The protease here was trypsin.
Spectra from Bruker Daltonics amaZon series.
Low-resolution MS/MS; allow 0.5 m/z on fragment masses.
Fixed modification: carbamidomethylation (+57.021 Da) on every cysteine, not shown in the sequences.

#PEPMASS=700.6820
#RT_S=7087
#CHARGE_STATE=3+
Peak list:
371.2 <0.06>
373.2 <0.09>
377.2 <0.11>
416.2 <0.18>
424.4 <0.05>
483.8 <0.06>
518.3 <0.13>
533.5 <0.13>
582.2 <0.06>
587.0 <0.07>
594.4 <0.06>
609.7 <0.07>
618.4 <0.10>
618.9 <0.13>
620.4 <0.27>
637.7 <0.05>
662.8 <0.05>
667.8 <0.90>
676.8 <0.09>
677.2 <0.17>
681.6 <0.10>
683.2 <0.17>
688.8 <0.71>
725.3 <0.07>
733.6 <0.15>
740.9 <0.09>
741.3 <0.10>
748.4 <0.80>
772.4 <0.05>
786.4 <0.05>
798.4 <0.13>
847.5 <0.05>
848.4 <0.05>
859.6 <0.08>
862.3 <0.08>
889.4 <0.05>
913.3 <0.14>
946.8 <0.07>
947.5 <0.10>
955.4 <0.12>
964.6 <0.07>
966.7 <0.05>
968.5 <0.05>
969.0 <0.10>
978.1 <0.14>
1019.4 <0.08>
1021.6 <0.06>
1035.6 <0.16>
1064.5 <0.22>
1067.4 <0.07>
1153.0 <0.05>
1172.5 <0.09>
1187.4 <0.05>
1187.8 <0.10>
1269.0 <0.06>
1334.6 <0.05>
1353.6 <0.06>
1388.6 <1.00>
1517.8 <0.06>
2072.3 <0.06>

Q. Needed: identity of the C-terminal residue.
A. Lysine, symbol K.

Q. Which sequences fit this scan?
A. TAFENAFNAVSTVQDQTEK 99%

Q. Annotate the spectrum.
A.
| m/z | ion |
|---|---|
| 377.2 | y(3) |
| 424.4 | y(7)++ |
| 483.8 | b(9)++ |
| 518.3 | y(9)++ |
| 533.5 | b(10)++ |
| 594.4 | y(11)-H2O++ |
| 618.4 | b(12)-H2O++ |
| 620.4 | y(5) |
| 667.8 | b(13)-H2O++ |
| 677.2 | b(13)++ |
| 733.6 | y(13)++ |
| 741.3 | b(14)++ |
| 748.4 | y(6) |
| 798.4 | b(15)++ |
| 847.5 | y(7) |
| 862.3 | b(16)++ |
| 913.3 | b(17)++ |
| 955.4 | y(17)-H2O++ |
| 964.6 | y(17)++ |
| 966.7 | b(9) |
| 968.5 | b(18)-H2O++ |
| 1035.6 | y(9) |
| 1334.6 | b(13)-H2O |

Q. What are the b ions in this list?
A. b9, b10, b13, b14, b15, b16 and b17.

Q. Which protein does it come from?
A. Phasin domain-containing protein (dnm_047670, A0A975BPJ9), residues 17 to 35.

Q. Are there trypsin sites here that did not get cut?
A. Zero missed sites.